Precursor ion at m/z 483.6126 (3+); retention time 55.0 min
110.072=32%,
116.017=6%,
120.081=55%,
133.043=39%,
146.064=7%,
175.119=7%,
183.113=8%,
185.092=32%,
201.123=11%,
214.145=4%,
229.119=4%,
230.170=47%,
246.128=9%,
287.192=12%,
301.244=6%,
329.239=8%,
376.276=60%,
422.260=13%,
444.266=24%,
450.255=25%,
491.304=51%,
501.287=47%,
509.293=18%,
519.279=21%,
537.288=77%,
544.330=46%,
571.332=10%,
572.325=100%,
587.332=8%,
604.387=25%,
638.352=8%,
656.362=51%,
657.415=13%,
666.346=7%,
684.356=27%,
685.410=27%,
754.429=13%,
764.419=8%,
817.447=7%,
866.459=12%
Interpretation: [TMT6plex]-VDGALC[Carbamidomethyl]LDK[TMT6plex] (almost certain)
Calculated monoisotopic mass: 1447.8110 Da
Error: +3.4 ppm
Explained intensity: 51%
Bonds covered: 8 of 8
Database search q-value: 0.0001
Source protein: Hemopexin (Hpx, Q91X72)
Observed mass: 1447.816 Da
Residues the ladder does not order: none
Peak identities:
572.325  b4
376.276  y1
491.304  y2
501.287  b3
230.170  whole tag
544.330  a4
133.043  Imm-C(cam)
685.410  b5
604.387  y3
444.266  b2
657.415  a5
329.239  b1
764.419  y4
301.244  a1

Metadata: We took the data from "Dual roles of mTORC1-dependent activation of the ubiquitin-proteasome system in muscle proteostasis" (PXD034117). Sample species: Mus musculus. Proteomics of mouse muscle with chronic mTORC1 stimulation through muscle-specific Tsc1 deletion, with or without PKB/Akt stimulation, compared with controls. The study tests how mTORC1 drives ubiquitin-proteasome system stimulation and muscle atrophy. The sample: material: skeletal muscle. Digestion protease: trypsin. Source instrument: Q Exactive HF.